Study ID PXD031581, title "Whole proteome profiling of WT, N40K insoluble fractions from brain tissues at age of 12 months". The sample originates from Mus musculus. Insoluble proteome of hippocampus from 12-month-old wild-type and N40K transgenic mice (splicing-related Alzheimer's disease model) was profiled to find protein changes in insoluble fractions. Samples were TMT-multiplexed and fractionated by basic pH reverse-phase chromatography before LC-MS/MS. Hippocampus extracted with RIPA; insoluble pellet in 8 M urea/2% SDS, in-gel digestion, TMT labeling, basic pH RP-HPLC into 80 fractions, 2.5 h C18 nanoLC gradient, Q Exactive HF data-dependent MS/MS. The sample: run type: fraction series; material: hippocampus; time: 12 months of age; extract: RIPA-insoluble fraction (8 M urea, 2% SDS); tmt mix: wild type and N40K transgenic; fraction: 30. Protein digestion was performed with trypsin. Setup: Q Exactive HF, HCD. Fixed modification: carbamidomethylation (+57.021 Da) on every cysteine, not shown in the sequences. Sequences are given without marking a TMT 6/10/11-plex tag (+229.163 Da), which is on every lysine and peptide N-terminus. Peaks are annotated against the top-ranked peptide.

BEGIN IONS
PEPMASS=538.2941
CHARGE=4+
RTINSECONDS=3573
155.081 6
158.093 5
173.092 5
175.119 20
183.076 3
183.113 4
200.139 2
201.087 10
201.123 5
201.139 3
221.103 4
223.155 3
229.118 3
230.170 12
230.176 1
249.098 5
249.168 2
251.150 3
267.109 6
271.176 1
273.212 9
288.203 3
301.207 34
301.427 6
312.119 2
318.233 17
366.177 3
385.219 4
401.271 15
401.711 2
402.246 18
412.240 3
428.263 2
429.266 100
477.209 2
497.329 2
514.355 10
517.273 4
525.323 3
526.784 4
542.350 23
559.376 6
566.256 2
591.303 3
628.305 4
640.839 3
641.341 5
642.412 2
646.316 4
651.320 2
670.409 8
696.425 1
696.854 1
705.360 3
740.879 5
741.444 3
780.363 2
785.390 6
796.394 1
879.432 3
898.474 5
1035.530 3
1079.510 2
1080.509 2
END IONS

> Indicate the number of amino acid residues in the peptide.
Its length is 16 residues.

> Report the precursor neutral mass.
First m/z − 1.00728, then × 4: 2149.147 Da.

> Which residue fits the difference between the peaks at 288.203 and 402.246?
The difference is 114.043, which corresponds to asparagine (N), residue mass 114.043.

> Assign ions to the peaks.
175.119 → y1 +R
288.203 → y2 +L
402.246 → y3 +N
517.273 → y4 +D
646.316 → y5 +E
401.711 → y6(2+) +R
526.784 → y8(2+) +HL
591.303 → y9(2+) +E
640.839 → y10(2+) +V
705.360 → y11(2+) +E
740.879 → y12(2+) +A
301.207 → b1 +A
429.266 → b2 +Q
542.350 → b3 +L
670.409 → b4 +Q
741.444 → b5 +A
158.093 → y1-NH3
271.176 → y2-NH3
385.219 → y3-NH3
628.305 → y5-H2O
785.390 → y6-NH3
898.474 → y7-NH3
1035.530 → y8-NH3
796.394 → y13-NH3(2+)
412.240 → b2-NH3
525.323 → b3-NH3
273.212 → a1
401.271 → a2
514.355 → a3
642.412 → a4
173.092 → int AE-CO
183.076 → int AE-H2O
201.087 → int AE
201.123 → int EV-CO
223.155 → int HL-CO
229.118 → int EV
249.098 → int EH-H2O
251.150 → int HL
267.109 → int EH
366.177 → int VEH
230.170 → tag ion
641.341 → y10(2+) isotope

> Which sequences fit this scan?
AQLQAEVEHLREDNLR
Certainty: secure, 99%
Alternative assignments: none found

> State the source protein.
Signal-induced proliferation-associated 1-like protein 1 (Sipa1l1, Q8C0T5), residues 1741 to 1756.

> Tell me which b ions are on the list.
b1, b2, b3, b4 and b5.

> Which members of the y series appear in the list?
y1, y2, y3, y4, y5, y6, y8, y9, y10, y11 and y12.